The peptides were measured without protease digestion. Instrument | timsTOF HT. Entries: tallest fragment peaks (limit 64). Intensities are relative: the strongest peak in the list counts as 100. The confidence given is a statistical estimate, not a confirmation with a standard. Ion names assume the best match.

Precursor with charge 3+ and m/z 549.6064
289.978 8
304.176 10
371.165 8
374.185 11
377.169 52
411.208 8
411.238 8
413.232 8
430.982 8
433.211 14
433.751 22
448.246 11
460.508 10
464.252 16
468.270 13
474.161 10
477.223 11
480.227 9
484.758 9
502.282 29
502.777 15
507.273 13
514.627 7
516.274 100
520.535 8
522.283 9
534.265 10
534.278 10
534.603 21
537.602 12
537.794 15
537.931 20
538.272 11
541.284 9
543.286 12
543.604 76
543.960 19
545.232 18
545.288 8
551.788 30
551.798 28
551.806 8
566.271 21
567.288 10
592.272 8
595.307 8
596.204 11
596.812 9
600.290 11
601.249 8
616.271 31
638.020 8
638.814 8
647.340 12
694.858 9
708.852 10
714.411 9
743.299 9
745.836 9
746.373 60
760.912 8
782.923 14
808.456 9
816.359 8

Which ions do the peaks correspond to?
b2 304.176 | y4 371.165 | y8^2 377.169 | y10^2 477.223 | b8-H2O^2 507.273 | b8^2 516.274 | b9-NH3^2 543.286 | prec-H2O^3 543.604 | y6 545.232 | b9^2 551.798 | b4 566.271 | b10^2 595.307 | y7 616.271 | b11^2 638.814 | b13-H2O^2 708.852 | b14^2 746.373

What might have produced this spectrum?
FRFDKLSHASSSAGH
Estimated probability: 0.99

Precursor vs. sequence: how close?
The theoretical m/z is 549.6060, which gives an error of +0.8 ppm.

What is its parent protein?
Rap1 GTPase-activating protein 2 (Rap1gap2, Q5SVL6), residues 698 to 712.

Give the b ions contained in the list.
b2, b4, b8, b9, b10, b11 and b14.